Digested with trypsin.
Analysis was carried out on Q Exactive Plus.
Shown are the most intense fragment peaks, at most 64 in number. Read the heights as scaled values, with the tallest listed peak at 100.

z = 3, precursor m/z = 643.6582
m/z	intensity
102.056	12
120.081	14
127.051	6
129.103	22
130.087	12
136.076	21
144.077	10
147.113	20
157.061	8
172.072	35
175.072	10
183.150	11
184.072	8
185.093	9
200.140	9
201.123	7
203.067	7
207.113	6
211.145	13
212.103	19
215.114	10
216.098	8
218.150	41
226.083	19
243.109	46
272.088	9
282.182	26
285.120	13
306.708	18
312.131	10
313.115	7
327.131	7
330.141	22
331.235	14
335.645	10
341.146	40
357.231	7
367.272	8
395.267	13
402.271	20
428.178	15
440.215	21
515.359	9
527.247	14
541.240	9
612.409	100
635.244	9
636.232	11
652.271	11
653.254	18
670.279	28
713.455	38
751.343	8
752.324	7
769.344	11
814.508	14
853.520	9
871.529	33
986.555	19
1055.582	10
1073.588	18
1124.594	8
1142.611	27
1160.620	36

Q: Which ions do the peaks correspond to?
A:
mz,ion
147.113,y1+ +K
218.150,y2+ +A
331.235,y3+ +I
402.271,y4+ +A
515.359,y5+ +L
612.409,y6+ +P
306.708,y6++
713.455,y7+ +T
357.231,y7++
814.508,y8+ +T
871.529,y9+ +G
986.555,y10+ +D
1073.588,y11+ +S
1160.620,y12+ +S
172.072,b2+ +NG
243.109,b3+ +A
330.141,b4+ +S
541.240,b6+ +PN
670.279,b7+ +E
769.344,b8+ +V
129.103,y1-H2O+
130.087,y1-NH3+
200.140,y2-H2O+
201.123,y2-NH3+
853.520,y9-H2O+
1055.582,y11-H2O+
1142.611,y12-H2O+
226.083,b3-NH3+
312.131,b4-H2O+
313.115,b4-NH3+
652.271,b7-H2O+
653.254,b7-NH3+
751.343,b8-H2O+
752.324,b8-NH3+
144.077,a2+
215.114,a3+
157.061,internal SS-H2O
175.072,internal SS
183.150,internal PL-CO
185.093,internal SP
203.067,internal SD
211.145,internal PL
212.103,internal PN
216.098,internal GAS
282.182,internal PLA
341.146,internal PNE
395.267,internal PLAI
428.178,internal SPNE
440.215,internal PNEV
527.247,internal PNEVS
102.056,immonium E

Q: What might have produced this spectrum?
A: NGASPNEVSSDGTTPLAIAK, confident

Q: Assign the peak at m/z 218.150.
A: The signal at m/z 218.150 corresponds to y2+, namely the last 2 residues (AK), charge 1+.

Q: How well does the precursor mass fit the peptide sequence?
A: theoretical_mz=643.6568; error=+2.1 ppm.

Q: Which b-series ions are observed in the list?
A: b2, b3, b4, b6, b7 and b8.

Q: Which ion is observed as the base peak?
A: The m/z 612.409 peak is y6+, meaning the last 6 residues (PLAIAK), charge 1+.